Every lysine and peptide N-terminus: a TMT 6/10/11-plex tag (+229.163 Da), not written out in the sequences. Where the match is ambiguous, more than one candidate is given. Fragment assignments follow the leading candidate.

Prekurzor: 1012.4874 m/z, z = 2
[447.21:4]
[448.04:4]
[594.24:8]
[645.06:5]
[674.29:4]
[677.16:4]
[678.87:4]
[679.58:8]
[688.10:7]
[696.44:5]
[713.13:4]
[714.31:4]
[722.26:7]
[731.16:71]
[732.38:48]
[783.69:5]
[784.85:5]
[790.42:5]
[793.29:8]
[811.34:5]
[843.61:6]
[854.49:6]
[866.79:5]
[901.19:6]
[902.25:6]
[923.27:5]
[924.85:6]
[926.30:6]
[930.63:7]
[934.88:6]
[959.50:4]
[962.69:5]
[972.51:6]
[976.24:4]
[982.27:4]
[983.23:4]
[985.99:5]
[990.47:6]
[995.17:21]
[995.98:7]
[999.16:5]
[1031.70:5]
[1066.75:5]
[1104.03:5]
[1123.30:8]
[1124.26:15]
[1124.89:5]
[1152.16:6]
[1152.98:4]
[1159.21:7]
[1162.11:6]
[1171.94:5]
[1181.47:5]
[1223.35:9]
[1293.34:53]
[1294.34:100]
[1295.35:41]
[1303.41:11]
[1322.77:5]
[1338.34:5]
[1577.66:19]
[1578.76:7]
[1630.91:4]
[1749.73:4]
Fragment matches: no ion series assigned
Sequences that fit: unidentified

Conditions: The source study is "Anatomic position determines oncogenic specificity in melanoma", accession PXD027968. The material is from Homo sapiens. Sample details: strain: WM3918; material: melanoma cells; genotype: CRKL overexpression; extract: anti-V5 immunoprecipitation; multiplexed groups: V5-tagged CRKL bait (6 replicates) and untagged CRKL control (5 replicates). Digestion was done with trypsin. Mass spectrometer Orbitrap Fusion Lumos, fragmentation CID. MS2 resolution: low (0.5 m/z tolerance).